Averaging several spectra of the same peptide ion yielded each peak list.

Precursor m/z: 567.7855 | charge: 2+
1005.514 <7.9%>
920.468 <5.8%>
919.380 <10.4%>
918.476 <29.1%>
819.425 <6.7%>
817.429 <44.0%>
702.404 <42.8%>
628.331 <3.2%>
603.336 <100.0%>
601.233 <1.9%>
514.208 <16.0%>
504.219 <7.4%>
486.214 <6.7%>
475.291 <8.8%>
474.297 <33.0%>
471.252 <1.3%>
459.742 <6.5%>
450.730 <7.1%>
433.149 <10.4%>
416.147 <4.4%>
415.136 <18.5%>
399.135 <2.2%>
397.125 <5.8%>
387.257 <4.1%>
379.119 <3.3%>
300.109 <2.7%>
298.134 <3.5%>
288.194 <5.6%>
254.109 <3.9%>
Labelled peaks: [(474.297, "y(4)"), (603.336, "y(5)"), (702.404, "y(6)"), (817.429, "y(7)"), (918.476, "y(8)"), (459.742, "y(8)(2+)"), (1005.514, "y(9)"), (433.149, "b(4)"), (450.730, "y(8)-H2O(2+)"), (415.136, "b(4)-H2O"), (514.208, "b(5)-H2O"), (416.147, "b(4)-H2O iso1")]
Matches:
1) ESTDVESVIR, confident
Modifications: none
Explained intensity: 79%
Cleavages seen: 6 of 9
Order not shown by the fragments: S7-R10

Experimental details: The sample analysed here came from Zea mays. Which fragmentation method? CID.